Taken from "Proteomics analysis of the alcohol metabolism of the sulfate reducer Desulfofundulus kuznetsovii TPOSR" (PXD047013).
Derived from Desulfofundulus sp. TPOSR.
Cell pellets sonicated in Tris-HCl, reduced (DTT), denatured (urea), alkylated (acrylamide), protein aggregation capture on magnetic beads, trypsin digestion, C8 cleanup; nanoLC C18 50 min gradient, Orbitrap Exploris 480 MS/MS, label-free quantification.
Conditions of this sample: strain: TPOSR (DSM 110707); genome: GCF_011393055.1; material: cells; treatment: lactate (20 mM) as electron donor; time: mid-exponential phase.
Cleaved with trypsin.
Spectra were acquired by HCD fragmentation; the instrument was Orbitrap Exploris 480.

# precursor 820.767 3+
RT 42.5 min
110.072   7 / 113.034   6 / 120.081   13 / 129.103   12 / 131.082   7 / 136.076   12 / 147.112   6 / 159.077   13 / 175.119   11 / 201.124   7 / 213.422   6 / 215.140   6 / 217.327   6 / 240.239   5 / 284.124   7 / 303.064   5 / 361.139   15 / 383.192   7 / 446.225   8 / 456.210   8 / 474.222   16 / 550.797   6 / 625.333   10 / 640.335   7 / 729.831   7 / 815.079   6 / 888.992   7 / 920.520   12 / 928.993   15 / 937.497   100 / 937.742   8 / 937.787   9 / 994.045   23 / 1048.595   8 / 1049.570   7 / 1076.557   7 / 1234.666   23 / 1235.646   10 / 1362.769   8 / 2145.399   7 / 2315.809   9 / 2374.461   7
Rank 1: GTSDILPGEVEKWQYLEQVIR (0.90)
Molecular formula: C111H174N28O35
Theoretical neutral mass: 2459.2696 Da
Intensity explained: 64%
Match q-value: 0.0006
Observed mass: 2459.279 Da
Order not shown by the fragments: G1-T2, S3-D4, P7-E11, Y15-I20
Fragment matches:
937.497: y15++
994.045: y16++
1234.666: y9
474.222: b5
928.993: y15-NH3++
361.139: b4
159.077: b2
920.520: y7
136.076: Imm-Y
175.119: y1
1048.595: y8
446.225: a5
1362.769: y10
456.210: b5-H2O
640.335: int(PGEVEK)
284.124: int(PGE)
383.192: int(PGEV)
131.082: a2
815.079: prec-NH3+++